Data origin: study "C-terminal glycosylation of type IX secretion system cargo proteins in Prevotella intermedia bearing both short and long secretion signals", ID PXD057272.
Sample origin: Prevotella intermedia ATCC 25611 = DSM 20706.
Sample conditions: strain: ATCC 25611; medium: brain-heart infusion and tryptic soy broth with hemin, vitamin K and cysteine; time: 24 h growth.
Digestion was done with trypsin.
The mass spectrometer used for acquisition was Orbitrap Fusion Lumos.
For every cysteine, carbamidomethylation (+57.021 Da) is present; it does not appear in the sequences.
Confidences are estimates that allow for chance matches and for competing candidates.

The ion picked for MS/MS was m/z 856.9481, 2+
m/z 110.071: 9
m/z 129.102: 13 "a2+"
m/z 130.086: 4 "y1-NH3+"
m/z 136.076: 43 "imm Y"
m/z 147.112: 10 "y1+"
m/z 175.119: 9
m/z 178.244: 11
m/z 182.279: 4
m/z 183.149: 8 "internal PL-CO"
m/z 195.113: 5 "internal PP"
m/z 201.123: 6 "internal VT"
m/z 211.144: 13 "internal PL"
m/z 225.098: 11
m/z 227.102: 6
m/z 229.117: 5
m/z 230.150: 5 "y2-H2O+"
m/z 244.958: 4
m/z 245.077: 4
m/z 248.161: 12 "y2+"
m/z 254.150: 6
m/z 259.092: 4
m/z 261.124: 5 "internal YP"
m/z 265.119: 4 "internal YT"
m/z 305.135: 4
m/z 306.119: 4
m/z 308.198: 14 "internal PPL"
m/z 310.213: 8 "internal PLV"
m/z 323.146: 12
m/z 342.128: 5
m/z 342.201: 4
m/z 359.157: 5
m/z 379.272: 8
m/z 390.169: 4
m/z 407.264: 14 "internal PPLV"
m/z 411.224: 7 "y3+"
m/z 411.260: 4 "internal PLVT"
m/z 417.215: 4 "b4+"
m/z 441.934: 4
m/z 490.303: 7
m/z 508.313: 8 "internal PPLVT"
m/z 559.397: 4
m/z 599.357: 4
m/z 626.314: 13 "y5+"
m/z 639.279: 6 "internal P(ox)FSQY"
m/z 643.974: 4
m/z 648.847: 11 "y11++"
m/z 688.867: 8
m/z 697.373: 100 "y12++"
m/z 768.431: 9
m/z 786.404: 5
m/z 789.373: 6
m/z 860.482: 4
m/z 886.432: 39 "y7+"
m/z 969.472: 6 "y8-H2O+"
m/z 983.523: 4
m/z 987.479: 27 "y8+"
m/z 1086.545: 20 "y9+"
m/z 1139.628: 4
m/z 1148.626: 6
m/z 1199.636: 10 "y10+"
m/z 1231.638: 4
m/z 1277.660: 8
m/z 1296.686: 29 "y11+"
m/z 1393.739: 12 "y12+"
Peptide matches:
* VGYPPLVTP(ox)FSQYTK	likely, 65%
Neutral mass: 1711.882 Da